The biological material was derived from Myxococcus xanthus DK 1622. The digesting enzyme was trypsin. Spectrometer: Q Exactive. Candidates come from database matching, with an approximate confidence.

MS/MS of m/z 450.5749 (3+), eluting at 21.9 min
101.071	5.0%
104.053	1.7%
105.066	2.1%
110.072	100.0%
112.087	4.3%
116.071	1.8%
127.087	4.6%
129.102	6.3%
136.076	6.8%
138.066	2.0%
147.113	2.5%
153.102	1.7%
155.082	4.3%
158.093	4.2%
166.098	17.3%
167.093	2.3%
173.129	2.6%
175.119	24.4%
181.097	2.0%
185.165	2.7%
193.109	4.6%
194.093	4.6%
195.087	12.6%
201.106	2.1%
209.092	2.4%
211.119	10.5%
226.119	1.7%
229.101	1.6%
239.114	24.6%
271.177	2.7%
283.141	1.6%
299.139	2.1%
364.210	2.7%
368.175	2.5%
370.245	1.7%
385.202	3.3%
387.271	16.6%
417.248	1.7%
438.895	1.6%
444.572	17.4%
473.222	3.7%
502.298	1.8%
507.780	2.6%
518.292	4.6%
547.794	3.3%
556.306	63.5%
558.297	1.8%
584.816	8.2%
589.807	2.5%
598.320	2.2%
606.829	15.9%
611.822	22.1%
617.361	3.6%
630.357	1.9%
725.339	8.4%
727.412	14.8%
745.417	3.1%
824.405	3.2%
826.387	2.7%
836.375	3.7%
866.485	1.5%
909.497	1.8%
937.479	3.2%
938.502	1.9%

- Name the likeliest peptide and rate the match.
  HTPMRPGADVLR, high

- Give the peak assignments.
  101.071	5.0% ?
104.053	1.7% immonium M
105.066	2.1% ?
110.072	100.0% immonium H
112.087	4.3% immonium R-NH3
116.071	1.8% ?
127.087	4.6% internal PG-CO
129.102	6.3% ?
136.076	6.8% ?
138.066	2.0% ?
147.113	2.5% ?
153.102	1.7% ?
155.082	4.3% internal PG
158.093	4.2% y1-NH3
166.098	17.3% ?
167.093	2.3% ?
173.129	2.6% ?
175.119	24.4% y1
181.097	2.0% ?
185.165	2.7% ?
193.109	4.6% ?
194.093	4.6% ?
195.087	12.6% ?
201.106	2.1% internal PM-CO
209.092	2.4% ?
211.119	10.5% a2
226.119	1.7% internal PGA
229.101	1.6% internal PM
239.114	24.6% b2
271.177	2.7% y2-NH3
283.141	1.6% ?
299.139	2.1% ?
364.210	2.7% y7++
368.175	2.5% ?
370.245	1.7% y3-NH3
385.202	3.3% internal PMR
387.271	16.6% y3
417.248	1.7% ?
438.895	1.6% ?
444.572	17.4% prec-H2O+++
473.222	3.7% b9-H2O++
502.298	1.8% y4
507.780	2.6% y9++
518.292	4.6% ?
547.794	3.3% y10-NH3++
556.306	63.5% y10++
558.297	1.8% ?
584.816	8.2% ?
589.807	2.5% ?
598.320	2.2% y11-NH3++
606.829	15.9% y11++
611.822	22.1% ?
617.361	3.6% ?
630.357	1.9% y6
725.339	8.4% ?
727.412	14.8% y7
745.417	3.1% ?
824.405	3.2% ?
826.387	2.7% ?
836.375	3.7% ?
866.485	1.5% y8-NH3
909.497	1.8% ?
937.479	3.2% ?
938.502	1.9% ?

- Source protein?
  N5-carboxyaminoimidazole ribonucleotide synthase (purK, Q1D9C0), residues 92 to 103.